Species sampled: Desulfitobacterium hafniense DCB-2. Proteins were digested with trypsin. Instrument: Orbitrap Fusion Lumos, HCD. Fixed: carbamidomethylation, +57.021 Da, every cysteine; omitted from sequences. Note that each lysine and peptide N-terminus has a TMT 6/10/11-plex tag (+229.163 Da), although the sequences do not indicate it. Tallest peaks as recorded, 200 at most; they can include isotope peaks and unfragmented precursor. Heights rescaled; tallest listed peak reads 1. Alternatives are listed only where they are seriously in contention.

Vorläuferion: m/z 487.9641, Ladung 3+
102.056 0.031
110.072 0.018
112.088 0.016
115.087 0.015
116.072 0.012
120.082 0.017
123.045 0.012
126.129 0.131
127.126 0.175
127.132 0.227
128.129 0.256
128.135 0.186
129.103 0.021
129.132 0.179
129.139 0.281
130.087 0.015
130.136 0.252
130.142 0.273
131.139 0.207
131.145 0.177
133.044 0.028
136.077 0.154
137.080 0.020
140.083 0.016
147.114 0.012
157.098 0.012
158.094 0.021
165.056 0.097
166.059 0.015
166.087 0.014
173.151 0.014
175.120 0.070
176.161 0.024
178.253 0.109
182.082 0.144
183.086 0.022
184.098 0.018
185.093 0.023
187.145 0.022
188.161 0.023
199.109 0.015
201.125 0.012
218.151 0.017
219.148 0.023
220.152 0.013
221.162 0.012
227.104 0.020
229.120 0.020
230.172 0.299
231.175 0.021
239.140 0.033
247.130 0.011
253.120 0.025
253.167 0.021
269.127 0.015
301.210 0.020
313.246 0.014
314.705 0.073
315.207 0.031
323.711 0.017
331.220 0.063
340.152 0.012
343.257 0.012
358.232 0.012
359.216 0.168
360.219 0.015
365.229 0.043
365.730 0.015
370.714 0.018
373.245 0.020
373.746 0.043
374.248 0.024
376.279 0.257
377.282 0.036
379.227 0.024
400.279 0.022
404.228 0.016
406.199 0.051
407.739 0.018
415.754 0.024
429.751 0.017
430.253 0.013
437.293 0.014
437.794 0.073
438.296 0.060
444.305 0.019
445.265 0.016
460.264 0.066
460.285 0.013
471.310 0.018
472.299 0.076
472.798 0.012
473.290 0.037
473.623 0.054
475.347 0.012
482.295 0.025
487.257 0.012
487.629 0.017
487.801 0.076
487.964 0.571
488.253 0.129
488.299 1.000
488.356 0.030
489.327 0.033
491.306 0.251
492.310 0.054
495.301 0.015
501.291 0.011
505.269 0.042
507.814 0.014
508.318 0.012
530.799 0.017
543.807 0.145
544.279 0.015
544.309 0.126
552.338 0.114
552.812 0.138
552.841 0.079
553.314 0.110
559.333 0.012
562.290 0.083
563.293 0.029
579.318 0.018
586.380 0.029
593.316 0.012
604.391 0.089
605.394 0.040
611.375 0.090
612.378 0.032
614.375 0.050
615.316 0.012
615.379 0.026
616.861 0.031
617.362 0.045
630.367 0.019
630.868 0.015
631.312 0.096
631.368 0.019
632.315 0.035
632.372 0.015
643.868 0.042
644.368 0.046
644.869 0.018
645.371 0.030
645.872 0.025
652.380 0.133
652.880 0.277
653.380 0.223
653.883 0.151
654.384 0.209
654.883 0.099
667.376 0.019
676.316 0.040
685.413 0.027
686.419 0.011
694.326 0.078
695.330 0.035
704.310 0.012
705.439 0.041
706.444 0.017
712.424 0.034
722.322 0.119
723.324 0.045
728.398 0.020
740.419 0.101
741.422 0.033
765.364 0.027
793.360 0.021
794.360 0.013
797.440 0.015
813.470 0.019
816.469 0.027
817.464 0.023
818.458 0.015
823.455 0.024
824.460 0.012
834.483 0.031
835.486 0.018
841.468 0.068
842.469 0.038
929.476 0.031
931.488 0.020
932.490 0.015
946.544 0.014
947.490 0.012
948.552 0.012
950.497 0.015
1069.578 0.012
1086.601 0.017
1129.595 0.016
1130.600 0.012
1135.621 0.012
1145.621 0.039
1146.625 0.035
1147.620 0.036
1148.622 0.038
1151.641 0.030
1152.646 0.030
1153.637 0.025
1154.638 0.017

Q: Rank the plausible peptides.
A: EIRETIDK
Conf.: 99%

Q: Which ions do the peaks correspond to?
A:
* 376.28 = y1
* 491.31 = y2
* 604.39 = y3
* 705.44 = y4
* 834.48 = y5
* 552.34 = y7 2+
* 359.22 = b1
* 472.30 = b2
* 314.71 = b3 2+
* 379.23 = b4 2+
* 429.75 = b5 2+
* 1086.60 = b7
* 543.81 = b7 2+
* 586.38 = y3-H2O
* 816.47 = y5-H2O
* 611.38 = b3-NH3
* 740.42 = b4-NH3
* 370.71 = b4-NH3 2+
* 841.47 = b5-NH3
* 1069.58 = b7-NH3
* 331.22 = a1
* 444.31 = a2
* 487.96 = precursor 3+
* 102.06 = imm. E
* 112.09 = imm. R-NH3
* 230.17 = cleaved tag
* 126.13 = reporter
* 127.13 = reporter
* 127.13 = reporter
* 128.13 = reporter
* 128.14 = reporter
* 129.13 = reporter
* 129.14 = reporter
* 130.14 = reporter
* 130.14 = reporter
* 131.14 = reporter
* 131.15 = reporter
* 231.18 = cleaved tag isotope
* 315.21 = b3 2+ isotope
* 360.22 = b1 isotope
* 377.28 = y1 isotope
* 430.25 = b5 2+ isotope
* 488.30 = precursor 3+ isotope
* 492.31 = y2 isotope
* 544.31 = b7 2+ isotope
* 552.84 = y7 2+ isotope
* 605.39 = y3 isotope
* 612.38 = b3-NH3 isotope
* 706.44 = y4 isotope
* 741.42 = b4-NH3 isotope
* 835.49 = y5 isotope
* 842.47 = b5-NH3 isotope